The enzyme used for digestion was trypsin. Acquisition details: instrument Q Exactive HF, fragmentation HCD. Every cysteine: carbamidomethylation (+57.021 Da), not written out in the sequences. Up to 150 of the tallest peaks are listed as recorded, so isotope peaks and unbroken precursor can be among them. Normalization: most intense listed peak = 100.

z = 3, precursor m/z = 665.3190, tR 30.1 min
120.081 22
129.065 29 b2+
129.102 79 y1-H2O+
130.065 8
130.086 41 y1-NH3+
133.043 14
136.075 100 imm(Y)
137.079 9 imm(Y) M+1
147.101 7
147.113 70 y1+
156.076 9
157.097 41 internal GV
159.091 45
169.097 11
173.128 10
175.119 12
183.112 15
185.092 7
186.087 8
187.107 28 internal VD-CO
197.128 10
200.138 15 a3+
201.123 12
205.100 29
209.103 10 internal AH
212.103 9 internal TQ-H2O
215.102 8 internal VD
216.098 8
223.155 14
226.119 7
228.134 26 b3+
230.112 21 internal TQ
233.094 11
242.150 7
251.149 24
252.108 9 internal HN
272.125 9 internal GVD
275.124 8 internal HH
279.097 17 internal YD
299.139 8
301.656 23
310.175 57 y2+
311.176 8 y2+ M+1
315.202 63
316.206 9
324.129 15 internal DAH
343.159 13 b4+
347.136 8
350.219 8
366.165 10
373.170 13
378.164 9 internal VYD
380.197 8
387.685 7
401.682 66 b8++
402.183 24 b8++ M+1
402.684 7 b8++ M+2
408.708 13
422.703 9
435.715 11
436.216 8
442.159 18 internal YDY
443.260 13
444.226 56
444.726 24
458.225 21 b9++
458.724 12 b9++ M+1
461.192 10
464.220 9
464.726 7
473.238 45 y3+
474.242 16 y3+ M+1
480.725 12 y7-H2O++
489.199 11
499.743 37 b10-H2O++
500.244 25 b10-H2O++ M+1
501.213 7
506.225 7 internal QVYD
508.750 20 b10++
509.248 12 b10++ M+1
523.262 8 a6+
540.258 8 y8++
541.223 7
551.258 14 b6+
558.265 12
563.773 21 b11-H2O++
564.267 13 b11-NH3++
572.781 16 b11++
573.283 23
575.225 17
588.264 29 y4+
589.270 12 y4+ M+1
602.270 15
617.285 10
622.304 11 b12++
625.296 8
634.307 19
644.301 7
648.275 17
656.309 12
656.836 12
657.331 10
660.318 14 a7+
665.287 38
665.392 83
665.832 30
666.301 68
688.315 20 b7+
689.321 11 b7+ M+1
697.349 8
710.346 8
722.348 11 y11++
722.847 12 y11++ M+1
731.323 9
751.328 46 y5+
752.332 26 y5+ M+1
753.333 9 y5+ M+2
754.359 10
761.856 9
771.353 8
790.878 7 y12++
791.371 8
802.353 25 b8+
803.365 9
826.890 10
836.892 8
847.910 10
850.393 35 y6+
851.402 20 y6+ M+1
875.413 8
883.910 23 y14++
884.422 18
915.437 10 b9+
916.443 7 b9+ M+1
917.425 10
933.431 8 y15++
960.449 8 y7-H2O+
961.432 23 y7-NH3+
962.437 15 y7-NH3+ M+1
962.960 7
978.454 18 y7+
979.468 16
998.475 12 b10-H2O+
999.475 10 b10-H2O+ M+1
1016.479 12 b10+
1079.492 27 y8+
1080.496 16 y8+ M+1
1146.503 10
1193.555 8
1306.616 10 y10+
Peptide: AGVDAHHNLTQVYDYYK
Assignment confidence: 0.99
Modifications: none | Elemental formula: C90H128N24O28 | Calculated mass: 1992.9330 Da | Error: +1.1 ppm | Bond coverage: 15 of 16 | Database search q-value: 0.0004 | Residues the ladder does not order: A1-G2